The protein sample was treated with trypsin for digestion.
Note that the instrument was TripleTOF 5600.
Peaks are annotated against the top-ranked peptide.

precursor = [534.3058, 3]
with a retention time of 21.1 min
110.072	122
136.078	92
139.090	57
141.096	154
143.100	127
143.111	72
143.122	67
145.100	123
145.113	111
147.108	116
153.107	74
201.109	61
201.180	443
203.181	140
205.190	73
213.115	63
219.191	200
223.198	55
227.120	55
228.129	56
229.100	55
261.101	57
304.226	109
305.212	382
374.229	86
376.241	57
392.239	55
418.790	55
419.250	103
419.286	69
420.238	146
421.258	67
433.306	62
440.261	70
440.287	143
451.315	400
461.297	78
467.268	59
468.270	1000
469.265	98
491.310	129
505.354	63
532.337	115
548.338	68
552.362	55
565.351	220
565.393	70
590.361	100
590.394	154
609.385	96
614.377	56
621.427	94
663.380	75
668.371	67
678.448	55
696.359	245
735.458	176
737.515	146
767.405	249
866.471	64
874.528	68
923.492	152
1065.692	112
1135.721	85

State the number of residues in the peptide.
9 residues long.

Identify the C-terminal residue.
Lysine, K.

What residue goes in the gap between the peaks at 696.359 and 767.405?
The gap amounts to 71.046; the matching residue is alanine (A) at residue mass 71.037.

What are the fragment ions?
immonium Y (136.078) | cleaved tag (305.212) | y1-H2O (433.306) | a1 (440.287) | y1 (451.315) | b1 (468.270) | y2-NH3 (548.338) | y2 (565.351) | a3 (668.371) | y3 (678.448) | b3 (696.359) | y4 (735.458) | b4 (767.405) | b5 (866.471) | b6 (923.492)

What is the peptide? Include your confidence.
[+304.2054]-YPMAVGLNK[+304.2054]
Estimated probability: 99%

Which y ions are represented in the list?
y1, y2, y3 and y4.

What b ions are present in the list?
b1, b3, b4, b5 and b6.

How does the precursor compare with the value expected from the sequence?
The mass error is -19.5 ppm, as the calculated m/z is 534.3162.